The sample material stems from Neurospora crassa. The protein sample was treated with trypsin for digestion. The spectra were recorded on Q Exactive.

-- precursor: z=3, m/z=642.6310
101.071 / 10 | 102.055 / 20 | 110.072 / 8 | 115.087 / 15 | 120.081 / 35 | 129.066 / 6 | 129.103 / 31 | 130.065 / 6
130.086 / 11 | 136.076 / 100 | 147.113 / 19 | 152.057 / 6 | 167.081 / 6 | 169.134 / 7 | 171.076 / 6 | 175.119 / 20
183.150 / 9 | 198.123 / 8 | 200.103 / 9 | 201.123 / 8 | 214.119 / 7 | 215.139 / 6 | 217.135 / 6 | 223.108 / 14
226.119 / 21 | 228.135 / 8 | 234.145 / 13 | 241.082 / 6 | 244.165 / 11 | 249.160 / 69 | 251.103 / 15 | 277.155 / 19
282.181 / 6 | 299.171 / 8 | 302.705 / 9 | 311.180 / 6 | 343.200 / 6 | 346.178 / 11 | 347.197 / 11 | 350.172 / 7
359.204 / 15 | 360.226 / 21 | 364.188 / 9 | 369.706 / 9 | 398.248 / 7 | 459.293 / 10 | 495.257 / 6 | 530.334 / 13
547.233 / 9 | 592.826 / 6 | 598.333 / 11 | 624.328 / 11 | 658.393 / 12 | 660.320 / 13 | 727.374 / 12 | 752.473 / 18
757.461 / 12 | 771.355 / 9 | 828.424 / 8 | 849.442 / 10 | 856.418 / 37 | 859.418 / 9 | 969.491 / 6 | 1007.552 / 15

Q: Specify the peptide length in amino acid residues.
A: 16 residues long.

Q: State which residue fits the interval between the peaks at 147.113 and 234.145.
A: Peak-to-peak difference 87.032; matches serine (S), residue mass 87.032.

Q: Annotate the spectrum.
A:
147.113 → y1
234.145 → y2
398.248 → b3
598.333 → b5
727.374 → b6
364.188 → b6 2+
856.418 → b7
969.491 → b8
129.103 → y1-H2O
130.086 → y1-NH3
547.233 → y5-H3PO4
660.320 → y6-H3PO4
859.418 → y8-H3PO4
828.424 → a7
101.071 → Imm-Q
102.055 → Imm-E

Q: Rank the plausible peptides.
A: RLQAEEELAQLS(ph)EDSK (0.98)

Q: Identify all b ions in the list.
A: b3, b5, b6, b7 and b8.